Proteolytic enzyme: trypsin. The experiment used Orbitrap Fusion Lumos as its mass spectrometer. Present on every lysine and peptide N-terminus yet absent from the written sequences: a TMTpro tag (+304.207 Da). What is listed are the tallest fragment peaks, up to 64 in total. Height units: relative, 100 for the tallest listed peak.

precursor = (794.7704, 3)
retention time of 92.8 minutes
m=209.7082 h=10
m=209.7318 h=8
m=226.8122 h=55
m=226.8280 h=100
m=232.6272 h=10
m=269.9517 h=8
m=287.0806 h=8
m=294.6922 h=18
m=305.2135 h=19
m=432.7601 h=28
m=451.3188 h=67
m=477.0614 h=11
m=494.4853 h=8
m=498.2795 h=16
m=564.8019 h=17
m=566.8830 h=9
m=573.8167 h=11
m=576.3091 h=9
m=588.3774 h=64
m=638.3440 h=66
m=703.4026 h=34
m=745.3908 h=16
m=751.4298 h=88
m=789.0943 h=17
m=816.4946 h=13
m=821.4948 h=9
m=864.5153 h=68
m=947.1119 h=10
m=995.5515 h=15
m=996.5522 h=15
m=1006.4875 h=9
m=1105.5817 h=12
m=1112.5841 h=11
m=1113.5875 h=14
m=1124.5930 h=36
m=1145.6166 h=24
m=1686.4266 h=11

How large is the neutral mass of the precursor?
2381.289 Da; that is (m/z − 1.00728) times 3.

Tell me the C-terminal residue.
K = lysine.

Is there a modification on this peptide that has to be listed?
No, there is none to report.

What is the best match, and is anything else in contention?
AFDIIMELNNTLDHK, probability 0.99

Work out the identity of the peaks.
294.69 is y2²⁺, 305.21 is whole tag, 451.32 is y1, 564.80 is y7-NH3²⁺, 588.38 is y2, 638.34 is b3, 703.40 is y3, 751.43 is b4, 789.09 is prec-NH3³⁺, 816.49 is y4, 864.52 is b5, 995.55 is b6, 996.55 is b6 isotope, 1124.59 is b7, 1145.62 is y7

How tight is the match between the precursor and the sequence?
m/z (calc) = 794.7709; error = -0.7 ppm.

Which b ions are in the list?
b3, b4, b5, b6 and b7.

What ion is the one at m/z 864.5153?
The peak at m/z 864.5153 is assigned to b5, which represents the first 5 residues (AFDII), charge 1+.